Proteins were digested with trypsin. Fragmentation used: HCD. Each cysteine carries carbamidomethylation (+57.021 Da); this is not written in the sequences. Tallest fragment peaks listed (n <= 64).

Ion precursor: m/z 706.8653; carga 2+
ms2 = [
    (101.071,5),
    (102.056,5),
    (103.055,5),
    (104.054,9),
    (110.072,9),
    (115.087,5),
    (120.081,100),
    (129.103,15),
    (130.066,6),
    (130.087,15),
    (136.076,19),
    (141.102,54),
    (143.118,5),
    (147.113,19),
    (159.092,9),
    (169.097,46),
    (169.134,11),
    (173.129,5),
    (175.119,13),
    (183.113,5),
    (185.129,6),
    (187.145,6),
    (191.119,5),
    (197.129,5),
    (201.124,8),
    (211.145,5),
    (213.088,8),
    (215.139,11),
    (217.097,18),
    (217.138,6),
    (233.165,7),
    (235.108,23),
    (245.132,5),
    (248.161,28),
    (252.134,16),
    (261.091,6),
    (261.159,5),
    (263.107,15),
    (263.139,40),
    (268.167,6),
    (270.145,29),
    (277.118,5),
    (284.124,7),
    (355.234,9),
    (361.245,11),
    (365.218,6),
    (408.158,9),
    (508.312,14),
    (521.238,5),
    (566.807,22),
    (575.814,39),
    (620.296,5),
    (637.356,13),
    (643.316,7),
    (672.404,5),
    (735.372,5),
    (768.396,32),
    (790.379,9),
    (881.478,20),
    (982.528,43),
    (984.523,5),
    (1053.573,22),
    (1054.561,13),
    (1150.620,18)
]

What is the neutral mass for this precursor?
Mass (neutral) 1411.716 Da, computed as (m/z − 1.00728) × 2.

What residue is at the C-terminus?
K (lysine).

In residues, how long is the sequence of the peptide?
Residues: 12.

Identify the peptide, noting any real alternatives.
#1 FDPATLMEFITK	99%

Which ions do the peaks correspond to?
120.081 [immonium F], 141.102 [PA-CO internal], 169.097 [PA internal], 982.528 [y8], 575.814 [y10++], 768.396 [y6], 270.145 [PAT internal], 248.161 [y2], 235.108 [a2], 566.807 [y10-H2O++], 1053.573 [y9], 881.478 [y7], 147.113 [y1], 1150.620 [y10], 252.134 [PAT-H2O internal], 263.107 [b2], 129.103 [y1-H2O], 130.087 [y1-NH3], 508.312 [y4], 637.356 [y5], 361.245 [y3], 215.139 [TL internal], 104.054 [immonium M], 408.158 [MEF internal], 213.088 [DP internal], 284.124 [DPA internal], 233.165 [FI-CO internal], 643.316 [PATLME internal], 261.091 [ME internal], 217.138 [LM-CO internal], 187.145 [TL-CO internal], 261.159 [FI internal], 245.132 [LM internal], 197.129 [TL-H2O internal], 277.118 [EF internal], 102.056 [immonium E]

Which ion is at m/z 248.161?
Ion y2 is the peak at m/z 248.161: the last 2 residues (TK), charge 1+.

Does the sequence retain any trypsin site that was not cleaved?
It has none.